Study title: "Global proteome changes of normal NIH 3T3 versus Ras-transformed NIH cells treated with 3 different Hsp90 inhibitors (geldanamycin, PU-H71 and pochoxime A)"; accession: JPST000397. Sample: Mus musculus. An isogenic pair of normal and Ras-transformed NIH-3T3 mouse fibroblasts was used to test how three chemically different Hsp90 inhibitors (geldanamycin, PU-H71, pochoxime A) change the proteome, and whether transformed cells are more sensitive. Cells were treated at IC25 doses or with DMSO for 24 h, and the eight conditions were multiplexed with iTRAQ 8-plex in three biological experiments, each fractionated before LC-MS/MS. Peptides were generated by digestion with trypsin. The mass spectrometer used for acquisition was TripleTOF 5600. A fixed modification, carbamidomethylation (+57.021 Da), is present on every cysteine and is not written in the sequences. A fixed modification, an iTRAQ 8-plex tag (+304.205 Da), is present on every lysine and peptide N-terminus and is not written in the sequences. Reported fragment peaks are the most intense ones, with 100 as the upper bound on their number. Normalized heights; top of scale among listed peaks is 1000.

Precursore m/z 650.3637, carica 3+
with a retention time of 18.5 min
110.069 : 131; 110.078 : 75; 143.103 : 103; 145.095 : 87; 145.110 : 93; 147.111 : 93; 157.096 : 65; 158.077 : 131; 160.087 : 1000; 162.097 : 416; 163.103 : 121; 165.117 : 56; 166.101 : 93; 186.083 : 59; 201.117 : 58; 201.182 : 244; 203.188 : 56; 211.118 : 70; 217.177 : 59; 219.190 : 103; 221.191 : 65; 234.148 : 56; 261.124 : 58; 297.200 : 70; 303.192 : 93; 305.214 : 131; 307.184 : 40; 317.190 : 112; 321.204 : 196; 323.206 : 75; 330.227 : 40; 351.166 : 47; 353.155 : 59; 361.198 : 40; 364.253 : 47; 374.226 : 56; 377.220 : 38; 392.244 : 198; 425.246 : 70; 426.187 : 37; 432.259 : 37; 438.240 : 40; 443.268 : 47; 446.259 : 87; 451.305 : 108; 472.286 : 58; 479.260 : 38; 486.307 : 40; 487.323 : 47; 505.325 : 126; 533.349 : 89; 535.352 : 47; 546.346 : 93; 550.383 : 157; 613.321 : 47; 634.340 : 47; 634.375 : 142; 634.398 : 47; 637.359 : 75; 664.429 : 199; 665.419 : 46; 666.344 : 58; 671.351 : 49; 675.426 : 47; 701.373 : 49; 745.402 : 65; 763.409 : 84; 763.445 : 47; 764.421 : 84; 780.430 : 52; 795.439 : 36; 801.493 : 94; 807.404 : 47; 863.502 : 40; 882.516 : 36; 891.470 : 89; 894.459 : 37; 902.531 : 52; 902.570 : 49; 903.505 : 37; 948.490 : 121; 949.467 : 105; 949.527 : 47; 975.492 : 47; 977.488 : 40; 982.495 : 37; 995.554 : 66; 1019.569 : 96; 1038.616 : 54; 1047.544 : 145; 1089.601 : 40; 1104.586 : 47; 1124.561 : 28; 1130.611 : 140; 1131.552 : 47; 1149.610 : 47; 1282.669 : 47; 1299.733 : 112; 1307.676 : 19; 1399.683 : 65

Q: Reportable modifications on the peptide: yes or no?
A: No reportable modification.

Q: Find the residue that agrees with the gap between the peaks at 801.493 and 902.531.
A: Observed difference: 101.038. Matching residue: threonine (T). Residue mass: 101.048.

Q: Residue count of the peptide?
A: 12 residues.

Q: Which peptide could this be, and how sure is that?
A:
  SLEEQGVTHNVK, probability 0.99

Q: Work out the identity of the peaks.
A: 550.383 -> y2; 664.429 -> y3; 801.493 -> y4; 902.531 -> y5; 392.244 -> b1; 505.325 -> b2; 634.375 -> b3; 763.409 -> b4; 891.470 -> b5; 948.490 -> b6; 1047.544 -> b7; 533.349 -> y2-NH3; 487.323 -> b2-H2O; 745.402 -> b4-H2O; 1130.611 -> b8-H2O; 634.340 -> b9-H2O++; 364.253 -> a1; 1019.569 -> a7; 353.155 -> int(THN); 110.069 -> imm(H)

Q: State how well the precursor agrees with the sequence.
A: Theory gives m/z 650.3686; the error is then -7.5 ppm.

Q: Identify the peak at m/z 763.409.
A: The ion b4 gives the peak at m/z 763.409; it corresponds to the first 4 residues (SLEE), charge 1+.

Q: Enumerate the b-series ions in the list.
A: b1, b2, b3, b4, b5, b6 and b7.